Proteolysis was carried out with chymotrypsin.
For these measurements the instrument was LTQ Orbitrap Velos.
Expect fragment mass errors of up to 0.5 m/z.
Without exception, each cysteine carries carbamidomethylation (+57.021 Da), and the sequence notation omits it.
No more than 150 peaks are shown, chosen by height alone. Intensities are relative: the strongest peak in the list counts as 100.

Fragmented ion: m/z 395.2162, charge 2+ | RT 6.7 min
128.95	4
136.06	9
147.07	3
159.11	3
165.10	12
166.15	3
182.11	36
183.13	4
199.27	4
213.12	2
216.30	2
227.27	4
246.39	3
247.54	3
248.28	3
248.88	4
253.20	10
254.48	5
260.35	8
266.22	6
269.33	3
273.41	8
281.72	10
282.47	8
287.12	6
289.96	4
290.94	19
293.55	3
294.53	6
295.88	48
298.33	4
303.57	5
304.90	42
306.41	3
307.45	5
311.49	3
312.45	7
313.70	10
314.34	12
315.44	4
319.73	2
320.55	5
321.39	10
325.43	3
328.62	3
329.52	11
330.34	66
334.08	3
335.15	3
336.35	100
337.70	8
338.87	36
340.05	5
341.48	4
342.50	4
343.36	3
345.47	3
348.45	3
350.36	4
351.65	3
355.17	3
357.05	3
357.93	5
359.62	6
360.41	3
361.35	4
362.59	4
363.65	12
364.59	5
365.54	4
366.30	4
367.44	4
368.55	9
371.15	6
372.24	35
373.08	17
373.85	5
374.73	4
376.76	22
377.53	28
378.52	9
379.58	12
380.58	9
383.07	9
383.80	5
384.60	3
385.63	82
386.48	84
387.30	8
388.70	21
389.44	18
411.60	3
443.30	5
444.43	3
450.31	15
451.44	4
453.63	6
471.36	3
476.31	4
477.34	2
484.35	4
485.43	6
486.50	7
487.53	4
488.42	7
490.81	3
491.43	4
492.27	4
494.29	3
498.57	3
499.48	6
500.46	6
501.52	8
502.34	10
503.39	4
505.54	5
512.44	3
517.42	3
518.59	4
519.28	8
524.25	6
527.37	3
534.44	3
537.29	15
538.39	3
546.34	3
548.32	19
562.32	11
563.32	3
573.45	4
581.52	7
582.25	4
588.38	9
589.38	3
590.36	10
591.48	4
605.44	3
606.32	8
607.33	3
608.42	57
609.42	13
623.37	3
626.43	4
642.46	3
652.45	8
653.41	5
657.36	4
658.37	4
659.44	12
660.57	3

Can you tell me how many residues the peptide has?
Residues: 7.

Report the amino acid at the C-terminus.
Tyrosine (Y)

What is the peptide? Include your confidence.
HKLASAY 0.98

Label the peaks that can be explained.
y1 182.11; y2 253.20; y5 524.25; y6 652.45; b2 266.22; b4 450.31; b5 537.29; b6 608.42; b6^2 304.90; b6-H2O 590.36; prec-H2O^2 386.48; immonium Y 136.06; b4 13C 451.44; b5 13C 538.39; b6-H2O 13C 591.48; b6 13C 609.42

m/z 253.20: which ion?
m/z 253.20 is identified as y2, representing the last 2 residues (AY), charge 1+.

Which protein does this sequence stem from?
Galectin-3-binding protein (LGALS3BP, Q08380), residues 228 to 234.

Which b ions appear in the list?
b2, b4, b5 and b6.